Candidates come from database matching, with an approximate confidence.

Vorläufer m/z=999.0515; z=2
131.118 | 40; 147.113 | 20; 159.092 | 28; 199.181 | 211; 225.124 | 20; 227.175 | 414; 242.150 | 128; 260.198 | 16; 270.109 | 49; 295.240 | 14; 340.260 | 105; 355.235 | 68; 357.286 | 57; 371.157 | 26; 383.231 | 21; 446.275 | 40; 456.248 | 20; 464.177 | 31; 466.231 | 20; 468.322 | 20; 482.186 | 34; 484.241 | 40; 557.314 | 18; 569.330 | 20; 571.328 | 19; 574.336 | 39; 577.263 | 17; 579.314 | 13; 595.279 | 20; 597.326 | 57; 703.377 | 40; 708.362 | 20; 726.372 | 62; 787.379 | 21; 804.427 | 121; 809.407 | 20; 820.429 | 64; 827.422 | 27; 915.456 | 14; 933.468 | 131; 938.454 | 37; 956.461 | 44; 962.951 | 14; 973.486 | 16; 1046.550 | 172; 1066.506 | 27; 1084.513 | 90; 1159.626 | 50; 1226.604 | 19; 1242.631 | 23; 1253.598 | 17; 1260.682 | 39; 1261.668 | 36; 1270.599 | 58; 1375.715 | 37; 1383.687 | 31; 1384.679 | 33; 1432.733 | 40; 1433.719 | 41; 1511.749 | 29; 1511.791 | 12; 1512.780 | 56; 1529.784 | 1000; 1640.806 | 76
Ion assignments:
147.113 y1 +K
260.198 y2 +I
446.275 y3 +W
574.336 y4 +Q
703.377 y5 +E
804.427 y6 +T
933.468 y7 +E
1046.550 y8 +L
1159.626 y9 +L
1260.682 y10 +T
1375.715 y11 +D
1432.733 y12 +G
1529.784 y13 +P
227.175 b2 +LL
340.260 b3 +L
468.322 b4 +Q
557.314 y4-17
915.456 y7-18
708.362 y12-17^2
1511.791 y13-18
1640.806 y14-17
820.429 y14-18^2
199.181 a2
242.150 int(LQ)
270.109 int(PGD)
355.235 int(LLQ)
371.157 int(PGDT)
484.241 int(PGDTL)
597.326 int(PGDTLL)
159.092 imm(W)
Putative IDs:
  LLLQPGDTLLETEQWIK	0.99
Modified residues: none
Molecular formula: C92H149N21O28
Explained intensity: 75%
Backbone bonds with an ion: 15 of 16
From protein: Angiotensin-converting enzyme-like isoform X1 (LOC113496652, A0A7E5VTQ7)
Protein positions: 134-150
Protein's organism: Trichoplusia ni
Neutral mass: 1996.088 Da
Order taken from the database: none

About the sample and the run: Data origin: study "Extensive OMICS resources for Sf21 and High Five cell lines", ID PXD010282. Species in the dataset: Spodoptera frugiperda and Trichoplusia ni. Conditions of this sample: strain: High Five; material: cells; extract: tryptic peptides, high pH reversed-phase prefractionated; method: MaxQuant Andromeda peak list, HCD FTMS. The peptides come from proteins digested with trypsin. Note that fragments of known charge are reported as if singly charged.